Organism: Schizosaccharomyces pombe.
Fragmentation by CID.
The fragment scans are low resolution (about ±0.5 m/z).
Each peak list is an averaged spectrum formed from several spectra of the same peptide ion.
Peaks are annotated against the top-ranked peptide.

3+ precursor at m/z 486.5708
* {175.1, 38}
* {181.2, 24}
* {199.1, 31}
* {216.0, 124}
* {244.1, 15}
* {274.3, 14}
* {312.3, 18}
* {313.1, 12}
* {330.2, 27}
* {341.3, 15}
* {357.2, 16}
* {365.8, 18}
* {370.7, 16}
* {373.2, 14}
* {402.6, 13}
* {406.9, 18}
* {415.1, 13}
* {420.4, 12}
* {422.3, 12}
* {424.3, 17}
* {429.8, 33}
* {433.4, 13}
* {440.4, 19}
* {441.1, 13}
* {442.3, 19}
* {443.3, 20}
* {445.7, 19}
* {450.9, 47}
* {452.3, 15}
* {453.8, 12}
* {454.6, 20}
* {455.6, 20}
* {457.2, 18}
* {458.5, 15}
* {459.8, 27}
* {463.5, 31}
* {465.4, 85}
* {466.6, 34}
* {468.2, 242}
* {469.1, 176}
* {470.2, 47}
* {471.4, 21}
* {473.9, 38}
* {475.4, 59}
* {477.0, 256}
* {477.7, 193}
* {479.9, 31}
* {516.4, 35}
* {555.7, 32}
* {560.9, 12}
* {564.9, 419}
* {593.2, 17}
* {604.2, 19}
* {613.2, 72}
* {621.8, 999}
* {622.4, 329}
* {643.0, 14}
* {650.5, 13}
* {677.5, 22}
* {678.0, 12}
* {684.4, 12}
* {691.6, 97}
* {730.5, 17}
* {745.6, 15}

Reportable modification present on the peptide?
Modifications to report: none.

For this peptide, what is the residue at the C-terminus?
Arginine, written R.

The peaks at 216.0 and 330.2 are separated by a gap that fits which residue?
The separation is 114.2, consistent with asparagine (N) at residue mass 114.0.

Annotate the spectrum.
175.1 [y(1)] | 516.4 [y(9)++] | 564.9 [y(10)++] | 621.8 [y(11)++] | 216.0 [b(2)] | 330.2 [b(3)] | 477.0 [b(9)++] | 199.1 [b(2)-NH3] | 468.2 [b(9)-NH3++ or b(9)-H2O++]

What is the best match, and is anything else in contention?
SQNPTTVHSTTER [99%]